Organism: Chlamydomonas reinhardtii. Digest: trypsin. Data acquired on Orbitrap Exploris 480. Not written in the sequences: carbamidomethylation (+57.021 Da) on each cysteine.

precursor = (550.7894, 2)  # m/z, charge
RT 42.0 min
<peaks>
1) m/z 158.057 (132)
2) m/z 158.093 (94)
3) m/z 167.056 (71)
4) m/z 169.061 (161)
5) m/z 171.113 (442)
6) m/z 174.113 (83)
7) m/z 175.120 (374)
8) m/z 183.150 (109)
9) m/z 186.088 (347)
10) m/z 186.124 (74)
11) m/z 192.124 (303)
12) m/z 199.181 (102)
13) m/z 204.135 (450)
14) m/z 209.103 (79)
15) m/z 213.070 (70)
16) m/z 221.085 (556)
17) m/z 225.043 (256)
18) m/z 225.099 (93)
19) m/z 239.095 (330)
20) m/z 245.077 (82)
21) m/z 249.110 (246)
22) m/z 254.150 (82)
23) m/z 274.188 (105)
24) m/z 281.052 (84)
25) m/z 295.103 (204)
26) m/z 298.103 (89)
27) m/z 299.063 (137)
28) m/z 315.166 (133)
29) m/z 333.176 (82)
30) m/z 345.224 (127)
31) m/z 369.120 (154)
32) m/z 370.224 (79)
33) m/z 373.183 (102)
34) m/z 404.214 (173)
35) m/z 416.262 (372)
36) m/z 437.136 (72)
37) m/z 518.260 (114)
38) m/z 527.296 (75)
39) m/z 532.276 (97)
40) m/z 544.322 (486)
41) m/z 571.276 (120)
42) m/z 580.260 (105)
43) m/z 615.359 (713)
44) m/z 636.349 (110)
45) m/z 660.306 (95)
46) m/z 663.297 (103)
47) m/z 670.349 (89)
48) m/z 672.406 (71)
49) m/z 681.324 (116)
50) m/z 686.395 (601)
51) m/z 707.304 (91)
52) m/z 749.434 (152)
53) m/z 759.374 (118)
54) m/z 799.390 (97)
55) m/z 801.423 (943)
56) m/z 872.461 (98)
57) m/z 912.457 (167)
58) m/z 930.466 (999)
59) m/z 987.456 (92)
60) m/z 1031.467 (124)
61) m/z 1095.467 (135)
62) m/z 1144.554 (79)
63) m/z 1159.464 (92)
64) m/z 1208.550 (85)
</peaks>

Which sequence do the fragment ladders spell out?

Precursor: m/z 550.7894; charge: 2+; neutral mass: 1099.564 Da.

Here is the y series, read from the C-terminus and starting from water plus a proton (19.018):
y1 175.120: +156.102 = R
y2 274.188: +99.068 = V
y3 345.224: +71.036 = A
y4 416.262: +71.038 = A
y5 544.322: +128.060 = Q
y6 615.359: +71.037 = A
y7 686.395: +71.036 = A
y8 801.423: +115.028 = D
y9 930.466: +129.043 = E
Gap from the last y ion to MH+: 170.11 = maybe A + V, or G + L/I; order not shown

Together the steps give (170.11 Da)EDAAQAAVR, with each open stretch written as its mass.

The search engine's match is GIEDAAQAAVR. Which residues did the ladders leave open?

GI weighs 170.106, for the gap of 170.11.
The peptide's calculated mass is 1099.562 Da.

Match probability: 0.99
Peak annotations: y1-NH3 158.093, b2 171.113, y1 175.120, ED internal 245.077, y2 274.188, y3 345.224, y4 416.262, y5-NH3 527.296, y5 544.322, y6 615.359, y7 686.395, y8 801.423, y9-H2O 912.457, y9 930.466